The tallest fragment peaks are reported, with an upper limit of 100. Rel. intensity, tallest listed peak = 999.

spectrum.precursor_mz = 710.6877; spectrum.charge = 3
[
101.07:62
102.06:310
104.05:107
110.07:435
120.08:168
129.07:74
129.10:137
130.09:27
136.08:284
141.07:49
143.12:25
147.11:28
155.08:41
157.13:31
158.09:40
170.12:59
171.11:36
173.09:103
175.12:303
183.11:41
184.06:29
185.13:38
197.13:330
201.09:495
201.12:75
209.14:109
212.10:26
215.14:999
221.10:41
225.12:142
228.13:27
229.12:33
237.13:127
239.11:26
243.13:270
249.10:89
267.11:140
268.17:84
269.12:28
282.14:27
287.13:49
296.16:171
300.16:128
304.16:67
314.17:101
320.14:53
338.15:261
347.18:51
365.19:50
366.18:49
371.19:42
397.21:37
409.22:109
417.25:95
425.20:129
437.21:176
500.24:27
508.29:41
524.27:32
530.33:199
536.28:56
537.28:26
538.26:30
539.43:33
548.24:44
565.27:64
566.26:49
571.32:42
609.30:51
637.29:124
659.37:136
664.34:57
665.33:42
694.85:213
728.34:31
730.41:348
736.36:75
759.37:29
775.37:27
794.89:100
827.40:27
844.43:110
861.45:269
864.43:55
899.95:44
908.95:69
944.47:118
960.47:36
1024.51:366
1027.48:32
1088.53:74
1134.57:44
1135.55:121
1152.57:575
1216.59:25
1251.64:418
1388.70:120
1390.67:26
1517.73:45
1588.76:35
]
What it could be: {"ELAEVAEHVQYMAELIER": 0.99}
Precursor error: -2.4 ppm
Matched intensity: 79%
Bonds covered: 16 of 17
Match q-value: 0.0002
Source protein: Geminin (GMNN, O75496)
Position in protein: 140-157
Species: Homo sapiens
Precursor neutral mass: 2129.041 Da
Annotation:
a2: 215.14
y9: 1152.57
internal AE: 201.09
imm(H): 110.07
y10: 1251.64
y8: 1024.51
y6: 730.41
a1: 102.06
y1: 175.12
imm(Y): 136.08
b2: 243.13
y7: 861.45
internal AEH: 338.15
y11^2+: 694.85
y4: 530.33
internal VAEH: 437.21
b3-H2O: 296.16
b2-H2O: 225.12
internal EH: 267.11
y5: 659.37
b4-H2O: 425.20
internal AEV: 300.16
internal HV: 237.13
y9-NH3: 1135.55
y11: 1388.70
y16^2+: 944.47
y14^2+: 844.43
internal HV-CO: 209.14
imm(M): 104.05
internal AE-CO: 173.09
b3: 314.17
y13^2+: 794.89
y3: 417.25
internal EH-H2O: 249.10
internal EV-CO: 201.12
b10-H2O: 1088.53
y15^2+: 908.95
y2: 304.16
imm(Q): 101.07
internal AEH-H2O: 320.14
internal HVQ: 365.19
y2-NH3: 287.13
internal EHV: 366.18
y12: 1517.73
y15-H2O^2+: 899.95
internal AEVA: 371.19
y1-NH3: 158.09
internal LA: 185.13
internal VA: 171.11
b9-H2O: 960.47
internal EV: 229.12
b5-H2O: 524.27
internal LA-CO: 157.13
y12^2+: 759.37
internal AEV-H2O: 282.14
internal VQ: 228.13
internal EH-CO: 239.11
internal VA-CO: 143.12

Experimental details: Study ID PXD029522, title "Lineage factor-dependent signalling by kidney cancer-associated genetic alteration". The sample comes from Homo sapiens. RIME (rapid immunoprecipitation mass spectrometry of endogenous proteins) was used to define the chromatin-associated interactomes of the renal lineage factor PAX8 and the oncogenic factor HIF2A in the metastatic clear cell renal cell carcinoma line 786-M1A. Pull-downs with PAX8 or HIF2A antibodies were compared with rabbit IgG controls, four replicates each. The sample: material: cells; health: clear cell renal cell carcinoma; treatment: anti-PAX8 pull-down. Digestion enzyme: trypsin. Instrument = Q Exactive; fragmentation = HCD.